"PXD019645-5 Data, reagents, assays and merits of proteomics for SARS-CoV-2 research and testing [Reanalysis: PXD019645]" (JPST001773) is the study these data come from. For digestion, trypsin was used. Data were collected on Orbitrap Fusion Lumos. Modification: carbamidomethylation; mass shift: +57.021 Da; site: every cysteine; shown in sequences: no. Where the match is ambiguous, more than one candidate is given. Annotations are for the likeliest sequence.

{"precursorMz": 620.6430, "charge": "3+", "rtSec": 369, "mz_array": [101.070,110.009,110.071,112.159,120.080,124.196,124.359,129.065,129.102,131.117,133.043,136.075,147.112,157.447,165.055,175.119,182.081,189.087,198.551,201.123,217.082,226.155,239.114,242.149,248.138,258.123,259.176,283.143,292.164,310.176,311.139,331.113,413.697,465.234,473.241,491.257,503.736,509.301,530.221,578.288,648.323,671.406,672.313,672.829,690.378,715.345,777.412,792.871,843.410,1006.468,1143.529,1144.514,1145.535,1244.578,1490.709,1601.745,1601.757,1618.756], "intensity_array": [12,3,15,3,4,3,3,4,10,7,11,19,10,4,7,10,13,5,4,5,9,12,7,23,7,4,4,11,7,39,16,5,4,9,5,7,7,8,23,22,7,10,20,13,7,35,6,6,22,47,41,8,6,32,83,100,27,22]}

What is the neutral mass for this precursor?
1858.907 Da, from (m/z − 1.00728) × 3.

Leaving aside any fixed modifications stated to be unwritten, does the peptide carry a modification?
The answer is no.

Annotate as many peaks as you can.
y1 = 175.119 | y4 = 491.257 | y5 = 578.288 | y6 = 715.345 | y7 = 843.410 | y8 = 1006.468 | y8++ = 503.736 | y9 = 1143.529 | y10 = 1244.578 | y11++ = 672.313 | y12 = 1490.709 | y13 = 1618.756 | b2 = 129.065 | b3 = 242.149 | y4-H2O = 473.241 | y7-NH3++ = 413.697 | y13-NH3 = 1601.745 | a2 = 101.070 | int. ST = 189.087 | int. VT = 201.123 | int. TH = 239.114 | imm(H) = 110.071 | imm(F) = 120.080 | imm(Y) = 136.075

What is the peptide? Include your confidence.
GAIQFVTHYQHSSTQR - near certain

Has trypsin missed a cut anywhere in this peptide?
There are none.